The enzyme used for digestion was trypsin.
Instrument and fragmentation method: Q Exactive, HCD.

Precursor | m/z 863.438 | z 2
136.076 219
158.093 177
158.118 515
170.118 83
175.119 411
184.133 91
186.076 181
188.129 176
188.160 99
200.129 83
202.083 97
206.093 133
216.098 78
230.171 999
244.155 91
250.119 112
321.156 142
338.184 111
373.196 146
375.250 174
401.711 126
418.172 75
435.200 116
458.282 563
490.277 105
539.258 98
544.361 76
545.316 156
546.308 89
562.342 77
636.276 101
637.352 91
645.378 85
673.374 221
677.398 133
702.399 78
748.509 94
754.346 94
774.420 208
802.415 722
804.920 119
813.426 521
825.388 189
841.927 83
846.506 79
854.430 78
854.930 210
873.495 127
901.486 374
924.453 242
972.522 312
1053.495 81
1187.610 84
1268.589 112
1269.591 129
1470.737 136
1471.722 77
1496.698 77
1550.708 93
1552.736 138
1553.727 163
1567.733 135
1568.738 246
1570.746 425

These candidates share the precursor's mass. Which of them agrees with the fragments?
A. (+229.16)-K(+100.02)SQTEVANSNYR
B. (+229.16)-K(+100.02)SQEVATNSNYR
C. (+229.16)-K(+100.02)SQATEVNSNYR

B
b and y ions matched to peaks: 10 for A, 15 for B and 9 for C.

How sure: 90%
Explained peaks: [(175.119, "y1"), (338.184, "y2"), (539.258, "y4"), (754.346, "y6"), (825.388, "y7"), (924.453, "y8"), (1053.495, "y9"), (1268.589, "y11"), (458.282, "b1"), (545.316, "b2"), (673.374, "b3"), (802.415, "b4"), (901.486, "b5"), (972.522, "b6"), (1187.610, "b8"), (158.093, "y1-NH3"), (321.156, "y2-NH3"), (435.200, "y3-NH3"), (636.276, "y5-NH3"), (645.378, "a3"), (774.420, "a4"), (873.495, "a5"), (854.430, "prec-H2O^2"), (854.930, "prec-NH3^2"), (202.083, "NS internal"), (216.098, "SQ internal"), (136.076, "imm(Y)"), (230.171, "tag ion"), (1269.591, "y11 isotope")]